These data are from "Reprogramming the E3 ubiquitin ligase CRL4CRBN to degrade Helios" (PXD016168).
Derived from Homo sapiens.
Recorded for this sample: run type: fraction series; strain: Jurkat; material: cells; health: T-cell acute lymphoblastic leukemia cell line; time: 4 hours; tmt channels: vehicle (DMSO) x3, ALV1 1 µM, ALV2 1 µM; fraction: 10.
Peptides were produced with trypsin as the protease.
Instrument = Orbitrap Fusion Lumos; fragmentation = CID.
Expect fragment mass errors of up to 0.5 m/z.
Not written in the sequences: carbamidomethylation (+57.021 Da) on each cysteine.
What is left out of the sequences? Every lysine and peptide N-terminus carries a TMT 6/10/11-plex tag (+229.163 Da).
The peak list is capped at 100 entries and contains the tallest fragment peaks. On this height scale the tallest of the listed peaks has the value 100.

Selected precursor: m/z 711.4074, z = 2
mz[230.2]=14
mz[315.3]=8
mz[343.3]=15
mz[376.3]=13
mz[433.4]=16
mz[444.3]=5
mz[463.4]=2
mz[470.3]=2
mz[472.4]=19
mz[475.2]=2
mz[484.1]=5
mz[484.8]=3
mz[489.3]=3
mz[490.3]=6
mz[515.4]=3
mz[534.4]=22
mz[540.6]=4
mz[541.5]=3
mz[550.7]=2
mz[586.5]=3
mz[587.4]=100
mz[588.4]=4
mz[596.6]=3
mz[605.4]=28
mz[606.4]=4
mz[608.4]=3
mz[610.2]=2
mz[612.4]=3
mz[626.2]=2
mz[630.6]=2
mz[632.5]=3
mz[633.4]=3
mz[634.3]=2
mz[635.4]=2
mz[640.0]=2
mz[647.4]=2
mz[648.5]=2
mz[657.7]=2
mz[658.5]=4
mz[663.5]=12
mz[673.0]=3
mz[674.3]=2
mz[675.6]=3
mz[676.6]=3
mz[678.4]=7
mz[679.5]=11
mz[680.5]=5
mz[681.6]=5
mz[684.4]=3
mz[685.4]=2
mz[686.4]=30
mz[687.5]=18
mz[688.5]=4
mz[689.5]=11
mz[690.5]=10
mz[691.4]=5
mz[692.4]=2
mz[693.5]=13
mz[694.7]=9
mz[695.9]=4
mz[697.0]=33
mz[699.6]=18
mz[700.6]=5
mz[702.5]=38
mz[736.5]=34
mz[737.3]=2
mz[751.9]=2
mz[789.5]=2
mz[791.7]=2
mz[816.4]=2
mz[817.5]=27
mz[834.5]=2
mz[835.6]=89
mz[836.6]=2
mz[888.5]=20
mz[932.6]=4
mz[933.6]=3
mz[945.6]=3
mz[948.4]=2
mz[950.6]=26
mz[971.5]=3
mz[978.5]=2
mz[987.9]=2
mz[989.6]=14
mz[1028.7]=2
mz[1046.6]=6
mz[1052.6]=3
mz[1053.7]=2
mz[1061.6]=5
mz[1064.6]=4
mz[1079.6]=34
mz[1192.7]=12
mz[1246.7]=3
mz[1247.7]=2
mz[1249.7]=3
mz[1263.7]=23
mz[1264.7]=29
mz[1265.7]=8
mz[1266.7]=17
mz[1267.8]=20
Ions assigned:
a1: 315.3
b1: 343.3
y1: 376.3
y2: 433.4
a2: 444.3
b2: 472.4
y3: 534.4
b3: 587.4
y4: 605.4
y4 M+1: 606.4
b4: 686.4
parent-H2O++: 702.5
y5: 736.5
y5 M+1: 737.3
a5: 789.5
b5: 817.5
y6: 835.6
y6 M+1: 836.6
b6: 888.5
y7-H2O: 932.6
y7: 950.6
b7: 989.6
b8: 1046.6
y8-H2O: 1061.6
y8: 1079.6
Hits: {"IEDVMATGK": 0.99}
Modifications: only the fixed ones
Elemental formula: C56[13C]8H110N12[15N]2O19S
Matched intensity: 56%
Bonds covered: 8 of 8
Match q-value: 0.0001
Precursor neutral mass: 1420.800 Da